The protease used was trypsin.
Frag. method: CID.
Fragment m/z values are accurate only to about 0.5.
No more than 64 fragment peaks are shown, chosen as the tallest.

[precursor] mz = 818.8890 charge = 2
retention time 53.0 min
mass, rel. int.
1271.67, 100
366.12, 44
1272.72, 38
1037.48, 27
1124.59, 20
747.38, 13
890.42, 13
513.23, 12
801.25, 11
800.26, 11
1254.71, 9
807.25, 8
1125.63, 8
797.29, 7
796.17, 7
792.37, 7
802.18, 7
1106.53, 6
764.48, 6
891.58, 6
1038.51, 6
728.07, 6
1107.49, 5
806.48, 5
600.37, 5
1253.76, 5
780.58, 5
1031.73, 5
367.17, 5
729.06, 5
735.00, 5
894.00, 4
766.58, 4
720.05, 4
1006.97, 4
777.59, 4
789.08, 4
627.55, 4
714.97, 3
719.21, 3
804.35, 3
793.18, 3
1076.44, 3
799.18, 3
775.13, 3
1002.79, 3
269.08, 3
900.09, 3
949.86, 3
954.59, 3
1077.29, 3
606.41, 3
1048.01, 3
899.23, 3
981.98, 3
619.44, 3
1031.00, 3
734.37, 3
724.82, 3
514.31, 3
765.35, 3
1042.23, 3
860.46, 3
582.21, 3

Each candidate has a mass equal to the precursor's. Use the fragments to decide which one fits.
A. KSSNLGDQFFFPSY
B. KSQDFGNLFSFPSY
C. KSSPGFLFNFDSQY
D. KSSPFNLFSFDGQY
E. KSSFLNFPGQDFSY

B fits best.

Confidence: secure, 99%
Fragment assignments: y2 (269.08); y3 (366.12); y3 isotope (367.17); y4 (513.23); y4 isotope (514.31); y5-H2O (582.21); y5 (600.37); b5 (606.41); y6 (747.38); y7 (860.46); b8 (890.42); b8 isotope (891.58); b9 (1037.48); b9 isotope (1038.51); b10-H2O (1106.53); b10 (1124.59); b10 isotope (1125.63); b11-NH3 (1254.71); b11 (1271.67); b11 isotope (1272.72)